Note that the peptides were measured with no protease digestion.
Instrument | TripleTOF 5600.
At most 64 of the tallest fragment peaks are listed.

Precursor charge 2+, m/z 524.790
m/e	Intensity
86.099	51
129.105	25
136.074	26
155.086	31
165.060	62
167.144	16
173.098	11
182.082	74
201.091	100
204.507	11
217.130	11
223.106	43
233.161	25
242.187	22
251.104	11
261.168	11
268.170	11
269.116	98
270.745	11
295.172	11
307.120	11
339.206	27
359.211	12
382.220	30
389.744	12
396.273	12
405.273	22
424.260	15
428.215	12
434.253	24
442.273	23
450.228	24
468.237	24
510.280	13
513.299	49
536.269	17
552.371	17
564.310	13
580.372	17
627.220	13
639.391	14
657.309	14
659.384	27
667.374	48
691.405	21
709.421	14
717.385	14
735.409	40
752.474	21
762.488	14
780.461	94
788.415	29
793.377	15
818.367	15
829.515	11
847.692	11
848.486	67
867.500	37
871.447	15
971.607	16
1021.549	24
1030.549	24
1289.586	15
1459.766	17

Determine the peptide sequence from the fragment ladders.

With a charge of 2+, the precursor at m/z 524.790 amounts to 1047.565 Da as a neutral molecule.

y series (read from the C-terminus; start 19.018, water plus a proton):
y1 182.082: +163.064 = Y
y2 269.116: +87.034 = S
y 536.269: +267.153 = a gap, left open
y 735.409: +199.140 = a gap consistent with A + K
y 848.486: +113.077 = L/I
MH+ minus the last y ion: 200.09 = a gap consistent with A + E

Take a proton (1.007) as the start and read the b series from the N-terminus:
b2 201.091: +200.084 = a gap consistent with A + E
b4 442.273: +241.182 = a gap consistent with K + L/I
b5 513.299: +71.026 = A
b7 667.374: +154.075 = a gap consistent with G + P
b8 780.461: +113.087 = L/I
b9 867.500: +87.039 = S
Whole peptide (MH+, less water) minus the last b ion: 163.06 = Y

Joining the ladders at b 442.273 and y 735.409: 128.10 = K

Reading, N- to C-terminus: <gap 200.084>LKA<gap 154.075>LSY (unresolved stretches are given as masses). Read L as L or I.

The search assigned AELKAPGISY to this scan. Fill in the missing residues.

AE weighs 200.080, for the gap of 200.084.
PG weighs 154.074, for the gap of 154.075.
The peptide's calculated mass is 1047.560 Da.

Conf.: 99%
Peak annotations:
- 86.099: imm(L/I)
- 136.074: imm(Y)
- 182.082: y_1
- 201.091: b_2
- 242.187: int(LK)
- 251.104: y_2-H2O
- 269.116: y_2
- 339.206: int(APGI)
- 382.220: b_8-NH3++
- 424.260: b_4-H2O
- 434.253: b_9++
- 442.273: b_4
- 513.299: b_5
- 536.269: y_5
- 667.374: b_7
- 717.385: y_7-H2O
- 735.409: y_7
- 752.474: a_8
- 780.461: b_8
- 848.486: y_8
- 867.500: b_9